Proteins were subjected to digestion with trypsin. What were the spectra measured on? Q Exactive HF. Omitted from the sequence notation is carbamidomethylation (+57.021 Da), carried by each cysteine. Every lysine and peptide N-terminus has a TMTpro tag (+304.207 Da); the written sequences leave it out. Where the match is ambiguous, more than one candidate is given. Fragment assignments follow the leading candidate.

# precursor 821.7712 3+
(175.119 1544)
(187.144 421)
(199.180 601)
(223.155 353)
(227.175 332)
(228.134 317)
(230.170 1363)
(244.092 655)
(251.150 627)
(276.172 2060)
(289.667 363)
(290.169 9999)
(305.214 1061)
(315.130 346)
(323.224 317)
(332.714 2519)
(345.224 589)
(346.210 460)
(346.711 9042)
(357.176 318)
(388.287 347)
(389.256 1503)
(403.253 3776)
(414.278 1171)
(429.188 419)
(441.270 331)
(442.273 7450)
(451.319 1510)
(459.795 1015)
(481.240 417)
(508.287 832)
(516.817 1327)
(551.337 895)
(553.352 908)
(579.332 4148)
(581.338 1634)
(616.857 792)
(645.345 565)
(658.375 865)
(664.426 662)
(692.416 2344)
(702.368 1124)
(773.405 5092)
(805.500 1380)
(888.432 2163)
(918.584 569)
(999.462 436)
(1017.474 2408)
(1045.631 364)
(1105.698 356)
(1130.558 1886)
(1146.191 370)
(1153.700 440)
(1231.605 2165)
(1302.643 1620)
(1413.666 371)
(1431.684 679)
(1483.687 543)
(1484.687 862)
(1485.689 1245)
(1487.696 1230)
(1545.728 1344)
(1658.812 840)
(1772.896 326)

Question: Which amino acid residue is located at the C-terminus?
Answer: Arginine, written R.

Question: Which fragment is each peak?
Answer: 175.119 is y1 +R | 345.224 is y3 +AV | 508.287 is y4 +Y | 645.345 is y5 +H | 702.368 is y6 +G | 773.405 is y7 +A | 888.432 is y8 +D | 1017.474 is y9 +E | 1130.558 is y10 +L | 1231.605 is y11 +T | 1302.643 is y12 +A | 1431.684 is y13 +E | 1545.728 is y14 +N | 1658.812 is y15 +I | 442.273 is b1 +H | 579.332 is b2 +H | 290.169 is b2++ | 692.416 is b3 +L | 346.711 is b3++ | 805.500 is b4 +I | 403.253 is b4++ | 918.584 is b5 +I | 459.795 is b5++ | 516.817 is b6++ +N | 581.338 is b7++ +E | 616.857 is b8++ +A | 999.462 is y9-H2O | 1413.666 is y13-H2O | 658.375 is b9-H2O++ | 414.278 is a1 | 551.337 is a2 | 664.426 is a3 | 199.180 is int. LI-CO | 223.155 is int. HL-CO | 227.175 is int. LI | 228.134 is int. IN | 244.092 is int. NE | 251.150 is int. HL | 315.130 is int. NEA | 357.176 is int. INE | 429.188 is int. AGHY | 305.214 is cleaved tag

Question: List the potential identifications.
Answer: HHLIINEATLEDAGHYAVR
Probability: 99%

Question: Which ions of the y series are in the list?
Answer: y1, y3, y4, y5, y6, y7, y8, y9, y10, y11, y12, y13, y14 and y15.

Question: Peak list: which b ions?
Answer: b1, b2, b3, b4, b5, b6, b7 and b8.

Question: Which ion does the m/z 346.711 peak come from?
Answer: At m/z 346.711 the ion is b3++, which denotes the first 3 residues (HHL), charge 2+.

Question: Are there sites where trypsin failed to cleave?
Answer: None.